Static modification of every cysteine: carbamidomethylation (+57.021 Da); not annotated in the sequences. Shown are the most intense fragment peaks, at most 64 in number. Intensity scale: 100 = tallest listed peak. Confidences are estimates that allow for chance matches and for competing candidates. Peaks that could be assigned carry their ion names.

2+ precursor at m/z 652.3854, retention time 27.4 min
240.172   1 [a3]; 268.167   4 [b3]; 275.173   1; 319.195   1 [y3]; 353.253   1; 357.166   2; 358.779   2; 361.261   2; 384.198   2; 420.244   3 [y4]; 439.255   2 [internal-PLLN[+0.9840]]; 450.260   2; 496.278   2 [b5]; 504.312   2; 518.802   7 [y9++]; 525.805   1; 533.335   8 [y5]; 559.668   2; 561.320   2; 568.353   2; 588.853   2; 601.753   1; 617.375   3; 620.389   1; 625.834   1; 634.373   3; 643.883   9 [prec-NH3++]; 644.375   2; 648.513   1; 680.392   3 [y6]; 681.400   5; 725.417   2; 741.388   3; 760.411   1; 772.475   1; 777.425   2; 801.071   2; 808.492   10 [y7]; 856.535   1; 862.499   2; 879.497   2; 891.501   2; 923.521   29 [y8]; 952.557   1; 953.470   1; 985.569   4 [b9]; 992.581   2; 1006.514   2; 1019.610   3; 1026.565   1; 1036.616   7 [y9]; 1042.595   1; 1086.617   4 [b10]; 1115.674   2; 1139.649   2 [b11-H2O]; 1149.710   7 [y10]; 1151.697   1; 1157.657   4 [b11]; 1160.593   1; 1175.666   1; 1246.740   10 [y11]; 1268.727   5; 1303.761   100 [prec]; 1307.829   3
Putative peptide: GPLLN[+0.9840]KFLTTAK
Estimated confidence: near certain
Modifications: deamidation on N5 | Intensity explained: 71% | Bond coverage: 11 of 11 | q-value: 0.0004 | From protein: Complement C3 (C3, P01024) | Protein positions: 1204-1215 | Organism: Homo sapiens | Neutral mass: 1302.756 Da | Residues whose order the peaks leave open: none

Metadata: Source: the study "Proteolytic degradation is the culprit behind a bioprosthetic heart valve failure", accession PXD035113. This sample is of Homo sapiens origin. For digestion, trypsin was used. These spectra were measured on maXis.